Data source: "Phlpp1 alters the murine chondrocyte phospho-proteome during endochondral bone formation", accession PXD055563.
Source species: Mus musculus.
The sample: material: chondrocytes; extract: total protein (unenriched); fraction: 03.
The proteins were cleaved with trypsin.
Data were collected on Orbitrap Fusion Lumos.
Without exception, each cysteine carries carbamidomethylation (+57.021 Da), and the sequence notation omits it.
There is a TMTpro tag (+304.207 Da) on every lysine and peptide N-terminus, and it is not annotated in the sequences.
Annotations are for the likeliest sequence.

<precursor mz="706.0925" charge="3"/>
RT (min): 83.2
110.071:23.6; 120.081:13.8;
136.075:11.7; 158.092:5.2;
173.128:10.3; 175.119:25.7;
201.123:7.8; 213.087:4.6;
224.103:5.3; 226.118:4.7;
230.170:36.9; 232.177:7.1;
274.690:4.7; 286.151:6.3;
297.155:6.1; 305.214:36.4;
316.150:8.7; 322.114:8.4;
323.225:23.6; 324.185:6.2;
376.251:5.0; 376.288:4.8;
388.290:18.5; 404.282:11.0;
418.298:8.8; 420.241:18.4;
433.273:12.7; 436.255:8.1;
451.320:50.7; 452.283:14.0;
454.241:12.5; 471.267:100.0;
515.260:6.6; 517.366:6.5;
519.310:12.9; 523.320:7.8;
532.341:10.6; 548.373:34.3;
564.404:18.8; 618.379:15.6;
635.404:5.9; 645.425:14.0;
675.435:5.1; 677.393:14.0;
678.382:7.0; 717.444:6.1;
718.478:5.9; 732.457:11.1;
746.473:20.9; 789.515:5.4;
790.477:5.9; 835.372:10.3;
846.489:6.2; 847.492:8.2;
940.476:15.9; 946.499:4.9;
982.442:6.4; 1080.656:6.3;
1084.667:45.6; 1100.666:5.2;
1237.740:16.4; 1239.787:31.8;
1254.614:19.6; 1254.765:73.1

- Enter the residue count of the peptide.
  A total of 15 residues.

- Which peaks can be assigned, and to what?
  451.320: y1 | 548.373: y2 | 274.690: y2++ | 635.404: y3 | 732.457: y4 | 433.273: b1 | 532.341: b2 | 645.425: b3 | 746.473: b4 | 1100.666: b8 | 618.379: y3-NH3 | 677.393: y11-NH3++ | 718.478: a4 | 305.214: tag ion

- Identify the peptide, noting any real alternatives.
  #1 QVLTPSGLGVQPSPK: 99%

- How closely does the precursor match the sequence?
  The deviation from the calculated m/z of 706.0922 is +0.4 ppm.

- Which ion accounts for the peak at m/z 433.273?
  It is b1 at m/z 433.273: the first residue (Q), charge 1+.

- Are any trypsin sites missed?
  Missed cleavages: none.

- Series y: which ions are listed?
  y1, y2, y3 and y4.